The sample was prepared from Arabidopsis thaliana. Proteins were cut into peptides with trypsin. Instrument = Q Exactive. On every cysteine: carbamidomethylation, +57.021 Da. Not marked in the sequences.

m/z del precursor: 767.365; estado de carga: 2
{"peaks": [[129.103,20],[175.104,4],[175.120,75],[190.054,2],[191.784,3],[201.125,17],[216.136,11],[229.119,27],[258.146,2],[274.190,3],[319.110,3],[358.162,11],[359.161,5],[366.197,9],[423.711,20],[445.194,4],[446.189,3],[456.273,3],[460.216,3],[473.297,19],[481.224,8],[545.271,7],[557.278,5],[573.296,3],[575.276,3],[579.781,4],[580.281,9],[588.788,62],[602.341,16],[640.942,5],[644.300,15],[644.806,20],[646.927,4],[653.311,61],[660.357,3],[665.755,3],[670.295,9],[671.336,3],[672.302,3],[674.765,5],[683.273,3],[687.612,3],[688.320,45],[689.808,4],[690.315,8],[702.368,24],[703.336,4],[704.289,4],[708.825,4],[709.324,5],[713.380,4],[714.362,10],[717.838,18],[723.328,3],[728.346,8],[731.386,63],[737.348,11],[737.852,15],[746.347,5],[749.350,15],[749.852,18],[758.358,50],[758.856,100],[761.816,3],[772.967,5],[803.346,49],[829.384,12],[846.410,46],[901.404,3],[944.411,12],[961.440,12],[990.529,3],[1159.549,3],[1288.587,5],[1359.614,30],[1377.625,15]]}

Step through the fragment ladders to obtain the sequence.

At charge 2+, a precursor m/z of 767.365 gives a neutral mass of 1532.715 Da.

y series, C-terminal residue first, counted from water plus a proton (19.018):
y1 175.120: +156.102 = R
y(n) 473.297: +298.177 = an open gap
y(n) 602.341: +129.044 = E
y(n) 731.386: +129.045 = E
y(n) 846.410: +115.024 = D
y(n) 961.440: +115.030 = D
Gap between the last y ion and the whole peptide (MH+): 572.28 = an open gap

b series, N-terminal residue first, counted from a proton (1.007):
b2 229.119: +228.112 = maybe D + L/I, or E + V, or M + P; order not shown
b3 358.162: +129.043 = E
b4 445.194: +87.032 = S
b5 573.296: +128.102 = K
b6 688.320: +115.024 = D
b7 803.346: +115.026 = D
b(n) 1359.614: +556.268 = an open gap
Difference between MH+ less water and the last b ion: 156.10 = R

Putting the steps together: <gap 228.112>ESKDDEE<gap 298.177>R. This is not a full sequence.

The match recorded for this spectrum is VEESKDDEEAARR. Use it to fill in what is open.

VE weighs 228.111, for the gap of 228.112.
AAR weighs 298.175, for the gap of 298.177.
Calculated mass 1532.707 Da; observed 1532.715 Da.

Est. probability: 99%
Ion assignments: 758.856 p-NH3++, 175.120 y1, 731.386 y6, 588.788 y10++, 653.311 y11++, 758.358 p-H2O++, 803.346 b7, 846.410 y7, 688.320 b6, 1359.614 b12, 229.119 b2, 644.806 y11-H2O++ isotope, 423.711 y7++, 473.297 y4, 717.838 y12++, 201.125 a2, 602.341 y5, 644.300 y11-H2O++, 944.411 y8-NH3, 829.384 y7-NH3, 961.440 y8, 216.136 internal SK, 358.162 b3, 714.362 y6-NH3, 366.197 y6++, 580.281 y10-NH3++, 481.224 y8++, 545.271 y9++, 359.161 internal KDD, 709.324 y12-NH3++, 1288.587 y11-NH3, 445.194 b4, 713.380 y6-H2O, 708.825 y12-H2O++, 579.781 y10-H2O++, 573.296 b5, 1159.549 y10-NH3, 446.189 internal SKDD, 456.273 y4-NH3